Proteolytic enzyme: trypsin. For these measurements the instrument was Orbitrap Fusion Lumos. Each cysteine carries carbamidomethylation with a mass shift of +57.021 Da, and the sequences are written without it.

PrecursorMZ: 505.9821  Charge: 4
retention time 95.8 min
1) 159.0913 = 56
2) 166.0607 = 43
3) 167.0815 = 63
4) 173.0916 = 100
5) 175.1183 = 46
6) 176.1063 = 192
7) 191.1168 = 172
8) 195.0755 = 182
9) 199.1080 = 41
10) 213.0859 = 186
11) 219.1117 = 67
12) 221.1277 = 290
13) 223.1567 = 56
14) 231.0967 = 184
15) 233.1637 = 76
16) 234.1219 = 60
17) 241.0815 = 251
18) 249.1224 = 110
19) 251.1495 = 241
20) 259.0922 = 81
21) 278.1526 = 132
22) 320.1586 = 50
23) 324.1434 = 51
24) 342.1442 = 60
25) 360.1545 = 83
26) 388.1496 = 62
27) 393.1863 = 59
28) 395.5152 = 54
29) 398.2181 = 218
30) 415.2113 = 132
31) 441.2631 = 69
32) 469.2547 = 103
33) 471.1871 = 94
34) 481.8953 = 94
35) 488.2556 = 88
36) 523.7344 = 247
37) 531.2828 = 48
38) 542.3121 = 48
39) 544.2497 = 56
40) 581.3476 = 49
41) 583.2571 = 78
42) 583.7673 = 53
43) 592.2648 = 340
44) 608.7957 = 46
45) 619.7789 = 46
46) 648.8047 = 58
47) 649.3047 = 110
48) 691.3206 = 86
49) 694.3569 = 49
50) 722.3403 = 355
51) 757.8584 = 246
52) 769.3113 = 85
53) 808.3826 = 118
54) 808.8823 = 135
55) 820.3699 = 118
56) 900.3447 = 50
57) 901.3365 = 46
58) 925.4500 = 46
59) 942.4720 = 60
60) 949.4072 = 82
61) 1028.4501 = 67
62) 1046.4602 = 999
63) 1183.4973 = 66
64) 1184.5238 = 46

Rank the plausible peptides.
1. EEFTAFLHPEEFEHMK | 0.99

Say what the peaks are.
y2 at 278.15 | y3 at 415.21 | y4 at 544.25 | y5 at 691.32 | y6 at 820.37 | y7 at 949.41 | y8 at 1046.46 | y8++ at 523.73 | y9++ at 592.26 | y10++ at 648.80 | y11++ at 722.34 | y11+++ at 481.90 | y12++ at 757.86 | y13++ at 808.38 | b2 at 259.09 | y8-H2O at 1028.45 | y9-H2O++ at 583.26 | b2-H2O at 241.08 | b3-H2O at 388.15 | a2 at 231.10 | int TA at 173.09 | int AF-CO at 191.12 | int AF at 219.11 | int FT-CO at 221.13 | int LH-CO at 223.16 | int FT at 249.12 | int LH at 251.15 | int FTA at 320.16 | int FLH at 398.22 | int AFLH at 469.25 | int PEEFEH at 769.31 | y13++ isotope at 808.88

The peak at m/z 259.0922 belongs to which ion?
The identity of the m/z 259.0922 peak is b2: the first 2 residues (EE), charge 1+.

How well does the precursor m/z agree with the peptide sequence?
Calculated m/z: 505.9832; error: -2.2 ppm.

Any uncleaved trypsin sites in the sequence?
None.

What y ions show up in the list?
y2, y3, y4, y5, y6, y7, y8, y9, y10, y11, y12 and y13.